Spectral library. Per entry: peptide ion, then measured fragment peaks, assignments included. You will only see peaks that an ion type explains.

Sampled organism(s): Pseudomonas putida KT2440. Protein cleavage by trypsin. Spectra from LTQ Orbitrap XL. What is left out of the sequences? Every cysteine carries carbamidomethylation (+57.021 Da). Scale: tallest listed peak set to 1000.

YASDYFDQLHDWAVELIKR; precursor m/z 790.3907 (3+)
175.119/198 <y1>
207.113/1000 <a2>
235.107/561 <b2>
811.934/109 <y13 2+>
885.471/269 <y14 2+>
967.012/130 <y15 2+>
1014.613/180 <y8>
1068.034/663 <y17 2+>
1103.557/127 <y18 2+>
1129.644/117 <y9>
1266.684/232 <y10>
Confidence: 0.99

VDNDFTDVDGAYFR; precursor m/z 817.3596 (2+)
120.080/108 <imm. F>
175.119/189 <y1>
215.102/238 <b2>
230.077/198 <internal DN>
244.093/104 <internal DGA>
345.104/276 <internal DND>
444.173/213 <b4>
485.254/50 <y3>
613.307/664 <y5>
728.337/636 <y6>
827.401/402 <y7>
942.425/563 <y8>
1043.480/1000 <y9>
1190.547/404 <y10>
1305.566/52 <y11>
Confidence: 0.99

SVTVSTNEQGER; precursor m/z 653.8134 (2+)
159.113/620 <a2>
173.128/436 <internal VT-CO>
175.119/72 <y1>
187.107/427 <b2>
201.123/165 <internal VT>
270.145/421 <b3-H2O>
288.155/367 <b3>
361.180/20 <y3>
369.214/144 <b4-H2O>
489.244/22 <y4>
610.292/19 <y11 2+>
732.325/125 <y6>
833.377/224 <y7>
920.405/1000 <y8>
1019.475/231 <y9>
1120.522/275 <y10>
Confidence: 0.99